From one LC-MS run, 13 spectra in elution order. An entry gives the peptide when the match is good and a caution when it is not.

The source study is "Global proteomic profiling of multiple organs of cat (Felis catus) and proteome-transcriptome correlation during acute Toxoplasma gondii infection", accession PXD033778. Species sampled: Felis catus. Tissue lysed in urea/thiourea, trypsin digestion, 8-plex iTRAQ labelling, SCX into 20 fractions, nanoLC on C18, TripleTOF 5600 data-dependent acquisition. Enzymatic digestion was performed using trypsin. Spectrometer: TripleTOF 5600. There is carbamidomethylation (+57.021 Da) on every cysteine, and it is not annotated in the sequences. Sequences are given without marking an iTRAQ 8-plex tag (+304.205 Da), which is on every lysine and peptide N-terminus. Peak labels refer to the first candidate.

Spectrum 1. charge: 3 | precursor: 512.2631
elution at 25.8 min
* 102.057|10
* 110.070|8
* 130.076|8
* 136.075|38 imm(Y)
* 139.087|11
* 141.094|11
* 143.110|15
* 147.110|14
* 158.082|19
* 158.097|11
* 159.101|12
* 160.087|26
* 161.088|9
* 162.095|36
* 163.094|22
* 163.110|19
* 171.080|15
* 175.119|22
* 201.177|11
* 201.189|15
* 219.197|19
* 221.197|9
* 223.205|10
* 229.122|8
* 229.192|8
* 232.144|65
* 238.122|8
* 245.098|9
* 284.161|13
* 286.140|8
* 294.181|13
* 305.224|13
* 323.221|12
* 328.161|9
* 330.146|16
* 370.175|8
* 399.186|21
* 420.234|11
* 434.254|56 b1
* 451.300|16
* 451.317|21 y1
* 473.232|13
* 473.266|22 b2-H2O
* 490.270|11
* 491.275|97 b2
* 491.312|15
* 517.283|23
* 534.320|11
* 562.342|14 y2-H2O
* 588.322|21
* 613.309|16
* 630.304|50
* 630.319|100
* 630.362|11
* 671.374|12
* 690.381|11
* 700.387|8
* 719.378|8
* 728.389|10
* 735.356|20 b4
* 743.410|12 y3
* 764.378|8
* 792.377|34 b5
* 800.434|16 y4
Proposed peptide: EGEDGYEK
P(correct): 0.55
Lower-ranked matches: none close

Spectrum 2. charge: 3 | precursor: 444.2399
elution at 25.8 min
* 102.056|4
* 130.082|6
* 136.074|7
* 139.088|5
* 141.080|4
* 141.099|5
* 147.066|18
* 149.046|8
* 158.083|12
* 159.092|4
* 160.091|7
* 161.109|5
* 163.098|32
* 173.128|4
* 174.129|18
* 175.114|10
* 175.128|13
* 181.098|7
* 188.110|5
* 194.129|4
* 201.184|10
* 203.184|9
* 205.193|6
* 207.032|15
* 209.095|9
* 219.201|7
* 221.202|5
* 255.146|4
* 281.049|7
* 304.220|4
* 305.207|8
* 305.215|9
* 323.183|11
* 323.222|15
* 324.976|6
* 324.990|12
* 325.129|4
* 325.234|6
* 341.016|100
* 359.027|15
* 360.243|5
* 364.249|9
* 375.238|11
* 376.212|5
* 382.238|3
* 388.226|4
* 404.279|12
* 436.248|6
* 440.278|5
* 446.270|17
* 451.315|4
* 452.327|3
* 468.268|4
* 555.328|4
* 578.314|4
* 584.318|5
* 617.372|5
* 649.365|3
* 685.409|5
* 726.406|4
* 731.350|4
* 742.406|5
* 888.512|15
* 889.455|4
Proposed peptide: unassigned

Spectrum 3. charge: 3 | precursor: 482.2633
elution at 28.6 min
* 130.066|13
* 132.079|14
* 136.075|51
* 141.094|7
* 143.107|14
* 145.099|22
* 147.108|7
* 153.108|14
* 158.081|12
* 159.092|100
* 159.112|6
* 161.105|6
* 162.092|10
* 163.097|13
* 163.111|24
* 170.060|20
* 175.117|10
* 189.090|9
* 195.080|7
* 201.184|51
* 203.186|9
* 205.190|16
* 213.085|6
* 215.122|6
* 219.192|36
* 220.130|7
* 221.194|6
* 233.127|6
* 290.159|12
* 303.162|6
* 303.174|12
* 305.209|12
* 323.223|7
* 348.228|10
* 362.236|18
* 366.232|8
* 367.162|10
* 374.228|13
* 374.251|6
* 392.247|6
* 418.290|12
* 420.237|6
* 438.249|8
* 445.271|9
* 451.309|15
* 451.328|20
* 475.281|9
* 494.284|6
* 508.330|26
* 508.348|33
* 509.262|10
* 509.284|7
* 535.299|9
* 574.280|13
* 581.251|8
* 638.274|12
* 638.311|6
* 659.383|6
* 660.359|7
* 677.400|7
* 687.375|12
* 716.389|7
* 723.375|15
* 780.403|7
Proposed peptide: no peptide assigned

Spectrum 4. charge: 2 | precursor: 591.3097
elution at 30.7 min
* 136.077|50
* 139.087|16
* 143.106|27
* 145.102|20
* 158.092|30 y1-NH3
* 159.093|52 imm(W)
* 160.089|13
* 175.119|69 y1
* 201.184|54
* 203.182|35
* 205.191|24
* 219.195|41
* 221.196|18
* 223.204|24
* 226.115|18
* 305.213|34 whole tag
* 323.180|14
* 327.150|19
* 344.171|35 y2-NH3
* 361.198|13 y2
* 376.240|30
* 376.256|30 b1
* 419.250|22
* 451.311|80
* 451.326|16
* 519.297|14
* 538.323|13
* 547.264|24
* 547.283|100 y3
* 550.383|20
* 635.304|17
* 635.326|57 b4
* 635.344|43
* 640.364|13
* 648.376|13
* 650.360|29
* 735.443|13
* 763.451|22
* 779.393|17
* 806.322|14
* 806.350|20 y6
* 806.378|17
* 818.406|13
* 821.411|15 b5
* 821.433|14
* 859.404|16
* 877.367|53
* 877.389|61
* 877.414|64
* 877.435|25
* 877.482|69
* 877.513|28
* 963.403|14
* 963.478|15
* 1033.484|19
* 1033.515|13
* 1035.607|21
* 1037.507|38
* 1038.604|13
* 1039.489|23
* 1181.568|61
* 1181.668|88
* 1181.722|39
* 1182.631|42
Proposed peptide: ASGDWWR
P(correct): 0.35
Lower-ranked matches: none close

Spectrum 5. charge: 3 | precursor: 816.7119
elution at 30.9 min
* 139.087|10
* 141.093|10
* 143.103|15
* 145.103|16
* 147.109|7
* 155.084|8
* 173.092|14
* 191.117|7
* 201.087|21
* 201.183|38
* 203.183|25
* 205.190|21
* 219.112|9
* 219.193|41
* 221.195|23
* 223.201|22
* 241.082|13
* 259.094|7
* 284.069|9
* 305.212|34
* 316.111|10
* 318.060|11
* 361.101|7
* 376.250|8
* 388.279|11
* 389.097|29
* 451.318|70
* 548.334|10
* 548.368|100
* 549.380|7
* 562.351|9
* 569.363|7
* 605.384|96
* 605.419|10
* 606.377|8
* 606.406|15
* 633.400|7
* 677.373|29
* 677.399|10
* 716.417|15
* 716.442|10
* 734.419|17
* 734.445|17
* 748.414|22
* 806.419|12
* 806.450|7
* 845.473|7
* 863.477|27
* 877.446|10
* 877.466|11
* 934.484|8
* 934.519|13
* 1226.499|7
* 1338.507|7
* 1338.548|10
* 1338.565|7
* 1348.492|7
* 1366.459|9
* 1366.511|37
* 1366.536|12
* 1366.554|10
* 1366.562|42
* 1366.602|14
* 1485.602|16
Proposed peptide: unknown

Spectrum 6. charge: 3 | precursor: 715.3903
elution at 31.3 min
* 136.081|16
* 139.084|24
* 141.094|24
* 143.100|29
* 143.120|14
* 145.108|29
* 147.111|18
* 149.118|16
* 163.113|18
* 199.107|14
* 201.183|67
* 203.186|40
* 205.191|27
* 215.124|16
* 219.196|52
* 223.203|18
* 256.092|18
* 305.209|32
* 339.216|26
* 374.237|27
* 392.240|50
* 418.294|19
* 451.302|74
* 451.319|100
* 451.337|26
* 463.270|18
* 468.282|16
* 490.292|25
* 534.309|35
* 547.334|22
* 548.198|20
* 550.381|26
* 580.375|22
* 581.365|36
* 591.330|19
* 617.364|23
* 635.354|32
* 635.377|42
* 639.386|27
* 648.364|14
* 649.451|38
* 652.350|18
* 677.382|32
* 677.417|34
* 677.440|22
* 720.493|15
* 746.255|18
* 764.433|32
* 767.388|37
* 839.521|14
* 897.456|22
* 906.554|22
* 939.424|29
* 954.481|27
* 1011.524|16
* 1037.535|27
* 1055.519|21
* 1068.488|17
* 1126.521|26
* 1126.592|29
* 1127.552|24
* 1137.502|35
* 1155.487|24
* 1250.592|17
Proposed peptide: no peptide assigned

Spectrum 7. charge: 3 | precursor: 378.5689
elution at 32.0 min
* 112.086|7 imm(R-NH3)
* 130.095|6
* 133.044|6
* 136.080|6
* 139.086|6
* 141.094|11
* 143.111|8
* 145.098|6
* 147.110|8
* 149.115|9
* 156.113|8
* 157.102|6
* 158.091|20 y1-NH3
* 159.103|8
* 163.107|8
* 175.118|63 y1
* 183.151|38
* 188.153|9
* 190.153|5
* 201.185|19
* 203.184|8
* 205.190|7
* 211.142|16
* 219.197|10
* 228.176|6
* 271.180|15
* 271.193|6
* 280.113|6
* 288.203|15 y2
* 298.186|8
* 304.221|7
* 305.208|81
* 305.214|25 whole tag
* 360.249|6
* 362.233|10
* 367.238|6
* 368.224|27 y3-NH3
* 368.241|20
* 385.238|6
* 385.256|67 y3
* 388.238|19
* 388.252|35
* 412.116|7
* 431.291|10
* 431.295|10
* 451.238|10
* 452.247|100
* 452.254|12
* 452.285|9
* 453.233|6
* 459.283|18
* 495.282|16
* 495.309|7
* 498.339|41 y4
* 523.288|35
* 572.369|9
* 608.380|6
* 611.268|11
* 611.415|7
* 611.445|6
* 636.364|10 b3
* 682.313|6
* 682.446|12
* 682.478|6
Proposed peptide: PSFIPIR
P(correct): 0.55
Lower-ranked matches: none close

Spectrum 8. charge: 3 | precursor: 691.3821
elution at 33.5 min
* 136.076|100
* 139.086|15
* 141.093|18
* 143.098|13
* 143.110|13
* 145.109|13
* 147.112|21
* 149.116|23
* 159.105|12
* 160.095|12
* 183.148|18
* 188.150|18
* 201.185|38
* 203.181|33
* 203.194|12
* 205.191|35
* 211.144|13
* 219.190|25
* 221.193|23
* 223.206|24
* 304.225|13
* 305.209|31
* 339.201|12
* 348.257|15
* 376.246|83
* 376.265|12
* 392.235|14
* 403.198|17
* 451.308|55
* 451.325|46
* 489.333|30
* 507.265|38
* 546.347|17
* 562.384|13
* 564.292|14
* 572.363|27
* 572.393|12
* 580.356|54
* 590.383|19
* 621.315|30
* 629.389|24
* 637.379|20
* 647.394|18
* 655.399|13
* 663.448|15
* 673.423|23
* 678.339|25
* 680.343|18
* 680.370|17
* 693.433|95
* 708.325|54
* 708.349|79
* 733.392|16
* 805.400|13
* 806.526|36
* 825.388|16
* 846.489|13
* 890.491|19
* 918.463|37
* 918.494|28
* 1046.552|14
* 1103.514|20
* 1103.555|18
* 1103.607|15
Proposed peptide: no confident match

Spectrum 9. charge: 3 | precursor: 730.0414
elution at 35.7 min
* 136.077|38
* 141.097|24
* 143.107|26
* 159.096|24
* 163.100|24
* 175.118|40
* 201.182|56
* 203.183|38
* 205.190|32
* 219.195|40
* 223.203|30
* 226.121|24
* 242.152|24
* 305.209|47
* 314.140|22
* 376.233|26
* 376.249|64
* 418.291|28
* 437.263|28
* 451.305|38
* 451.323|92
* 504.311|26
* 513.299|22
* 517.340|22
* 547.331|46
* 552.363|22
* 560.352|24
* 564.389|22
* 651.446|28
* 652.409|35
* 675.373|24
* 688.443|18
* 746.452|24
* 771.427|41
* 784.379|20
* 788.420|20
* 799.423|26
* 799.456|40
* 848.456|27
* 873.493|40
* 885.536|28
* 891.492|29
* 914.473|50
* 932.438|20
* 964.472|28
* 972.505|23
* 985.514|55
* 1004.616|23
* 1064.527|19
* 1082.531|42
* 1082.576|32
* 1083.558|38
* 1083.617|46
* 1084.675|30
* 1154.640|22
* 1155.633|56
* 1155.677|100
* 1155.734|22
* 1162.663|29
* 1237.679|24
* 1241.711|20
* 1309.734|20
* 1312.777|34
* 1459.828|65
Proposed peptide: no reliable match

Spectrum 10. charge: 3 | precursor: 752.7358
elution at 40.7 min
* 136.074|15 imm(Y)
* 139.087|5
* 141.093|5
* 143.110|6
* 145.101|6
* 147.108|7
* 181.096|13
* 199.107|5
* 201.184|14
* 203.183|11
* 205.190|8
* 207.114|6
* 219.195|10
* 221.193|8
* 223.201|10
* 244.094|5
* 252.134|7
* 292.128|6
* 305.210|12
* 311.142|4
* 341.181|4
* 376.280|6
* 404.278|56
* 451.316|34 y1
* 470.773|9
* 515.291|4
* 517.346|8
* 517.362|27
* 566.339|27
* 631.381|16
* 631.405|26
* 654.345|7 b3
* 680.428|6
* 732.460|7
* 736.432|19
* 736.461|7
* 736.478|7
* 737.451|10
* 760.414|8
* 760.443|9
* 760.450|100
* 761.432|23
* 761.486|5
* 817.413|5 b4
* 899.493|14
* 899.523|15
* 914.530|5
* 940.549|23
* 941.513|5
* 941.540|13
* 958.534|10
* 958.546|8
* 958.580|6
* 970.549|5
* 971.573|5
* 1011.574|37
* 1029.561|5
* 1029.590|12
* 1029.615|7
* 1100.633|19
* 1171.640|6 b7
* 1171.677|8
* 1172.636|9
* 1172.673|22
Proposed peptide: AYDYLIQNTSFANK
P(correct): 0.30
Lower-ranked matches: none close

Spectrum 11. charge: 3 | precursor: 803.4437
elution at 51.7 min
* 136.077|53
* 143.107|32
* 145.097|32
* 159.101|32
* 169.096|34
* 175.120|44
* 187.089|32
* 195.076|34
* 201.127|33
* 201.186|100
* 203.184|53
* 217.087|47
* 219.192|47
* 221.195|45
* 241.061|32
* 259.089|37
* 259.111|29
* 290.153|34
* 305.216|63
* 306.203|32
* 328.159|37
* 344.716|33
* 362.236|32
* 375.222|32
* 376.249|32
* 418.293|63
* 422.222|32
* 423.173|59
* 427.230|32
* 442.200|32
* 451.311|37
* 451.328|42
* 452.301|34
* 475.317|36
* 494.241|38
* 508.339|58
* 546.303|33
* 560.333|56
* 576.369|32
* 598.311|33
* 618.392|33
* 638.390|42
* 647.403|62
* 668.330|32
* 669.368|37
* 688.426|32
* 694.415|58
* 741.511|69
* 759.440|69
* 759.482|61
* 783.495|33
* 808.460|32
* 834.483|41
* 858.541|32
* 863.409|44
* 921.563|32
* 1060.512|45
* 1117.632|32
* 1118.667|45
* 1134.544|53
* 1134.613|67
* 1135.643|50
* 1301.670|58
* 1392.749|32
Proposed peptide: unassigned

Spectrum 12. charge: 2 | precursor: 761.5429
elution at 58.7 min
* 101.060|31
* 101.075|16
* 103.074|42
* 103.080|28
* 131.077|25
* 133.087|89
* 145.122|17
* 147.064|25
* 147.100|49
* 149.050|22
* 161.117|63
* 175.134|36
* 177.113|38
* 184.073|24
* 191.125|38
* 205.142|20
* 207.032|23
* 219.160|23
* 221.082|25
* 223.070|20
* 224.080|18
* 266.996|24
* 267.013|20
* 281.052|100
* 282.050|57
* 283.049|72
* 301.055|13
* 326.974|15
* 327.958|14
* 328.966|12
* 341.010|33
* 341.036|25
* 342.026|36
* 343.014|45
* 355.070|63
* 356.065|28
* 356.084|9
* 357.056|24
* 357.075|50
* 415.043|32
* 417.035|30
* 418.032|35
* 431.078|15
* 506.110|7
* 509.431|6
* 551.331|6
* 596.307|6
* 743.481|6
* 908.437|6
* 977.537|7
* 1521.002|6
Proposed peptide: unidentified

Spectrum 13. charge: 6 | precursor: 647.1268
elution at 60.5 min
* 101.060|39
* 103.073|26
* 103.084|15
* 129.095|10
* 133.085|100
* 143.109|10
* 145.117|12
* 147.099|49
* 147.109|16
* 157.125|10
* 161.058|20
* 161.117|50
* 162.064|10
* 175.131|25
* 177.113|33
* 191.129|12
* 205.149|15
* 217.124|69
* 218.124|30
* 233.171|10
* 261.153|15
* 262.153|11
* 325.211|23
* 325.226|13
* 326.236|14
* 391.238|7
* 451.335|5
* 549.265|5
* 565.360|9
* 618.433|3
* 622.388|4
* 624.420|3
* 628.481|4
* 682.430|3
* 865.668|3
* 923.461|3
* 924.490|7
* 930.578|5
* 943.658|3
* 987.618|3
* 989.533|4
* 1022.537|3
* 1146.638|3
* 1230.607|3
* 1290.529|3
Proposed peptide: unknown